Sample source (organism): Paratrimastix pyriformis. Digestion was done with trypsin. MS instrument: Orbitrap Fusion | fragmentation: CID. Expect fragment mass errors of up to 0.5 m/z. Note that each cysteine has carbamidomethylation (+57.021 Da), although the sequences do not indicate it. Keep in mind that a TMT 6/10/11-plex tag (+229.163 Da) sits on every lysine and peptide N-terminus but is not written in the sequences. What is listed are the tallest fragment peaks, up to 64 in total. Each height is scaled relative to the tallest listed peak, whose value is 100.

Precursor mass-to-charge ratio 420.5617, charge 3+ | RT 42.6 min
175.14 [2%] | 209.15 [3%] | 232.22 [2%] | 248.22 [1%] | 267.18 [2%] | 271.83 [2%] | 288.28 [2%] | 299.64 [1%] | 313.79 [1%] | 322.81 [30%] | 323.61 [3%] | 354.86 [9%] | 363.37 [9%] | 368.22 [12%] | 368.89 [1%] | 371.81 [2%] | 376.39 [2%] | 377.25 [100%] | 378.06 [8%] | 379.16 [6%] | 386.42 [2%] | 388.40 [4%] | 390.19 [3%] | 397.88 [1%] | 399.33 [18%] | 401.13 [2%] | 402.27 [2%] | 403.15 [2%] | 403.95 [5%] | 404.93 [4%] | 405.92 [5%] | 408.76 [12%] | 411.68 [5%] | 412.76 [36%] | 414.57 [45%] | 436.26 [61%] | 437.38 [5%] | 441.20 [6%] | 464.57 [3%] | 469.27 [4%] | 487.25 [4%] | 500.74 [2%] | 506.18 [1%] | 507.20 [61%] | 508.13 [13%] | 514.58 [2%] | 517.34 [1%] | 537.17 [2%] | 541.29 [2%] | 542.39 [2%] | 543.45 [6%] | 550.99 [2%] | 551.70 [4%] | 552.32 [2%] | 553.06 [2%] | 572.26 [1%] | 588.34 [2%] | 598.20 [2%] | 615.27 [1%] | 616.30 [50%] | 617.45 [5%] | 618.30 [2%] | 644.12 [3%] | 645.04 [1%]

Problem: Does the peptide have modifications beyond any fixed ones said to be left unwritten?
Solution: No, none to report.

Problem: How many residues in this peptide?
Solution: The peptide is 10 residues long.

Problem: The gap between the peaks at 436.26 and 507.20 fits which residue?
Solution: With a residue mass of 71.04, alanine (A) matches the gap of 70.94.

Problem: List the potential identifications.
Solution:
  VGTEHAGFGR (99%)

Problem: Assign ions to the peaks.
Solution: y1 175.14, y6(2+) 322.81, b2-H2O or b5-H2O(2+) 368.22, b5(2+) 377.25, b6(2+) 412.76, precursor-H2O(3+) 414.57, y4 436.26, y4 iso1 437.38, b7(2+) 441.20, b3-H2O 469.27, b3 487.25, y5 507.20, y5 iso1 508.13, b4 616.30, b4 iso1 617.45

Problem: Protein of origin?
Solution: Phosphatidylinositol-3 (PAPYR_5526, A0ABQ8UHN8), residues 507 to 516.

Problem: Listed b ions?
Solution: b3, b4, b5, b6 and b7.